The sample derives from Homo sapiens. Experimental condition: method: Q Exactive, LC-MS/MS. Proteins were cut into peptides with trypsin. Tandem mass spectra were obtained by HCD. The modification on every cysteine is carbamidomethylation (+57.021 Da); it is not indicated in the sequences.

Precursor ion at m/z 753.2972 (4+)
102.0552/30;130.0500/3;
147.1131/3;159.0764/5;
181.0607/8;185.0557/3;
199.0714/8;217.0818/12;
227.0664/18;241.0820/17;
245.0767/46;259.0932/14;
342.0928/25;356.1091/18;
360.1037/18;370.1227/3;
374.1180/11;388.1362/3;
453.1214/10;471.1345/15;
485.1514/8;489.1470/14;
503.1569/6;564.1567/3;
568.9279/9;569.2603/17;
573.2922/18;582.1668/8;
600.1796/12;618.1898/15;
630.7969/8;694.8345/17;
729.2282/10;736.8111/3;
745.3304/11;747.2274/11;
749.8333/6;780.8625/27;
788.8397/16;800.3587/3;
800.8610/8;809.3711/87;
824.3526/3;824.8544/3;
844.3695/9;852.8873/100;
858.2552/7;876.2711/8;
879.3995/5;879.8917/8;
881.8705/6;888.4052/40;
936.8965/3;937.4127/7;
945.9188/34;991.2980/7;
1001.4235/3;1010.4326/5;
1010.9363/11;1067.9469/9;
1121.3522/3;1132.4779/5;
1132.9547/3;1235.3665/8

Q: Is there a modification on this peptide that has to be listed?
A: No modifications to list.

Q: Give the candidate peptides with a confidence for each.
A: EDDEEEEDEDASGGDQDQEERRWNK
Certainty: near certain

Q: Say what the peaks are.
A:
m/z 102.0552: a1
m/z 147.1131: y1
m/z 159.0764: int(AS)
m/z 217.0818: a2
m/z 227.0664: b2-18
m/z 241.0820: int(EE-18)
m/z 245.0767: b2
m/z 259.0932: int(EE)
m/z 342.0928: b3-18
m/z 356.1091: int(DEE-18)
m/z 360.1037: b3
m/z 370.1227: int(EEE-18)
m/z 374.1180: int(DEE)
m/z 388.1362: int(EEE)
m/z 471.1345: b4-18
m/z 489.1470: b4
m/z 568.9279: y14^3+
m/z 569.2603: y14^3+ isotope
m/z 573.2922: y8^2+
m/z 600.1796: b5-18
m/z 618.1898: b5
m/z 630.7969: y9^2+
m/z 694.8345: y10^2+
m/z 729.2282: b6-18
m/z 747.2274: b6
m/z 780.8625: y12^2+
m/z 800.3587: y13-18^2+
m/z 800.8610: y13-17^2+
m/z 809.3711: y13^2+
m/z 844.3695: y14-17^2+
m/z 852.8873: y14^2+
m/z 858.2552: b7-18
m/z 876.2711: b7
m/z 879.3995: y15-18^2+
m/z 879.8917: y15-17^2+
m/z 888.4052: y15^2+
m/z 937.4127: y16-17^2+
m/z 945.9188: y16^2+
m/z 991.2980: b8
m/z 1001.4235: y17-18^2+
m/z 1010.4326: y17^2+
m/z 1010.9363: y17^2+ isotope
m/z 1067.9469: y18^2+
m/z 1132.4779: y19^2+
m/z 1235.3665: b10

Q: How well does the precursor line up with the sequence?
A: Referenced to the computed m/z of 753.2977, the error is -0.6 ppm.